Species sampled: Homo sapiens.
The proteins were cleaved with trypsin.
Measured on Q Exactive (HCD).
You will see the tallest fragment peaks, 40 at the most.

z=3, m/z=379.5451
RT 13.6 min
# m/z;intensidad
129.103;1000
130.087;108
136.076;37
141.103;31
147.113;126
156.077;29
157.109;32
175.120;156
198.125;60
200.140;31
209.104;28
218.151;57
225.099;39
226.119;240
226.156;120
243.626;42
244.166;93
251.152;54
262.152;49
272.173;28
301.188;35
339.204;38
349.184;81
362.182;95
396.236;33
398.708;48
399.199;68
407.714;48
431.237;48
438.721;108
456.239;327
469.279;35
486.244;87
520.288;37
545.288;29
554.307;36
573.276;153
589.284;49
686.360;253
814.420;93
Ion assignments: 157.109 [y1-H2O]; 175.120 [y1]; 226.156 [b2]; 243.626 [y4++]; 262.152 [y2]; 339.204 [internal PQL]; 349.184 [y3]; 398.708 [y7-H2O++]; 399.199 [y7-NH3++]; 407.714 [y7++]; 456.239 [y8++]; 486.244 [y4]; 520.288 [y9++]; 573.276 [y5]; 686.360 [y6]; 814.420 [y7]
Proposed peptide: PKPQLSHSSR
Reliability: 99%
Alternatives: none
Error: +3.2 ppm; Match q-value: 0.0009; Neutral mass: 1135.613 Da; Stretches of unproven order: none